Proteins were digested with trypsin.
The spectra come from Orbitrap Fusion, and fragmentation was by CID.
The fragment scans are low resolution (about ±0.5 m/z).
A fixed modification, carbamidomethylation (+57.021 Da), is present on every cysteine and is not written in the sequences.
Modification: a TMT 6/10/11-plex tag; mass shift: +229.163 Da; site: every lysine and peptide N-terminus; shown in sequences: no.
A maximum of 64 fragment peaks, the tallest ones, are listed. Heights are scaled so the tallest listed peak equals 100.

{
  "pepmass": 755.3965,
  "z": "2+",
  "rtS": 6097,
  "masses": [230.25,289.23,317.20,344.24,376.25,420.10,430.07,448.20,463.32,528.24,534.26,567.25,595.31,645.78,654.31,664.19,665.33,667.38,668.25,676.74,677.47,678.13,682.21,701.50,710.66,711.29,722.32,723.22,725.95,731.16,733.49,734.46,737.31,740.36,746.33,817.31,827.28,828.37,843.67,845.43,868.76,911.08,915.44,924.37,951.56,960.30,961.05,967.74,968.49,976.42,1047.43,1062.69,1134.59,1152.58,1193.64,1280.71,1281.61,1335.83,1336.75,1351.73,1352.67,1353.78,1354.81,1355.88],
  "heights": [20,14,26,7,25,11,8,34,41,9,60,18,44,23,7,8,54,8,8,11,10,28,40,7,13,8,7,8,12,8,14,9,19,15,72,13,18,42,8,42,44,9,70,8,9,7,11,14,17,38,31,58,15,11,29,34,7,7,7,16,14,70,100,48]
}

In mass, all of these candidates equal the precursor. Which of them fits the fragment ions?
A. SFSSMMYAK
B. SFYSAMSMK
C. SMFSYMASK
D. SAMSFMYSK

Answer: C, SMFSYMASK. b and y ions matched to peaks: 4 for A, 4 for B, 16 for C and 6 for D.

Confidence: secure
Assignments:
y1	376.25
y2	463.32
y3	534.26
y4	665.33
y5	828.37
y6	915.44
y7	1062.69
y8	1193.64
b1	317.20
b2	448.20
b3	595.31
b4	682.21
b5	845.43
b6	976.42
b7	1047.43
b8	1134.59
b2-H2O	430.07
b4-H2O	664.19
b5-H2O	827.28
a1	289.23
a2	420.10
a3	567.25
a4	654.31
parent-H2O++	746.33